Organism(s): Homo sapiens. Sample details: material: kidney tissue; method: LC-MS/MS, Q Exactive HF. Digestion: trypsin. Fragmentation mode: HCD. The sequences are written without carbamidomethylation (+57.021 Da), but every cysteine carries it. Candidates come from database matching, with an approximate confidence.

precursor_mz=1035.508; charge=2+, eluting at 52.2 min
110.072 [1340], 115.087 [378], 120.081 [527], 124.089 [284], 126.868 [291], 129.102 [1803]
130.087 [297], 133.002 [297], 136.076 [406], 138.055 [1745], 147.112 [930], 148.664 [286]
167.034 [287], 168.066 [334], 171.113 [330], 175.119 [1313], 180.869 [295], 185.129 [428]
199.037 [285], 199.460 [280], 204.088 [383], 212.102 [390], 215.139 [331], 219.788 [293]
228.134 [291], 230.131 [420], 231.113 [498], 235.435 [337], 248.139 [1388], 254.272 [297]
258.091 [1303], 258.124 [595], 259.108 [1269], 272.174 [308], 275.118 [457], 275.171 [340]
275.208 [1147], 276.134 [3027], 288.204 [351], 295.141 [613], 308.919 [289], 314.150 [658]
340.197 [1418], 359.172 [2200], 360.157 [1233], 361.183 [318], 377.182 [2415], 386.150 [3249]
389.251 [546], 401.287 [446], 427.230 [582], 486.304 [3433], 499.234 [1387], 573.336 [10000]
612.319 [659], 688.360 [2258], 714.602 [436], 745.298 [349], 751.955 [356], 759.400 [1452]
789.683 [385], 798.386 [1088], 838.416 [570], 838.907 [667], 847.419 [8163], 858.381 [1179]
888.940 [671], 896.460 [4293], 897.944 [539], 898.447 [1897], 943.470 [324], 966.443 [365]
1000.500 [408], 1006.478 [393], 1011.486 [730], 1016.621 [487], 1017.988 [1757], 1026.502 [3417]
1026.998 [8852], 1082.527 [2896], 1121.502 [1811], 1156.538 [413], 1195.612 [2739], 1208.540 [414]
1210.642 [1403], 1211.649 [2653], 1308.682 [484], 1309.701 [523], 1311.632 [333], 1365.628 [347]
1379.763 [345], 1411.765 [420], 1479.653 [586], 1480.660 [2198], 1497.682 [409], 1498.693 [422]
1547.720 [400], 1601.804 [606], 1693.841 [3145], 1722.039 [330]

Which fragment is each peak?
147.112 [y1]; 275.208 [y2]; 389.251 [y3]; 486.304 [y4]; 573.336 [y5]; 688.360 [y6]; 759.400 [y7]; 896.460 [y8]; 1011.486 [y9]; 1082.527 [y10]; 1195.612 [y11]; 1308.682 [y12]; 1693.841 [y15]; 847.419 [y15++]; 897.944 [y16++]; 276.134 [b2]; 377.182 [b3]; 1497.682 [b13]; 129.102 [y1-H2O]; 130.087 [y1-NH3]; 838.416 [y15-H2O++]; 838.907 [y15-NH3++]; 888.940 [y16-H2O++]; 258.124 [b2-H2O]; 259.108 [b2-NH3]; 359.172 [b3-H2O]; 360.157 [b3-NH3]; 745.298 [b6-NH3]; 858.381 [b7-NH3]; 1156.538 [b10-H2O]; 1365.628 [b12-NH3]; 1480.660 [b13-NH3]; 248.139 [a2]; 1026.502 [parent-H2O++]; 1026.998 [parent-NH3++]; 185.129 [int(LA)]; 212.102 [int(PN)]; 258.091 [int(PC)]; 340.197 [int(PNK)]; 386.150 [int(PCQ)]; 427.230 [int(SPNK)]; 499.234 [int(PCQL)]; 612.319 [int(PCQLL)]; 110.072 [H immonium]; 120.081 [F immonium]; 1498.693 [b13 isotope]

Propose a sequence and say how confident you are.
QFTPCQLLADHAN[Deamidated]SPNKK
Confidence in the match: 0.99
Close rivals: none close

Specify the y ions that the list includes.
y1, y2, y3, y4, y5, y6, y7, y8, y9, y10, y11, y12, y15 and y16.

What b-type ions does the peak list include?
b2, b3 and b13.

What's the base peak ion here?
m/z 573.336 is assigned as y5, that is, the last 5 residues (SPNKK), charge 1+.

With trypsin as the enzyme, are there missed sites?
1, located after K17.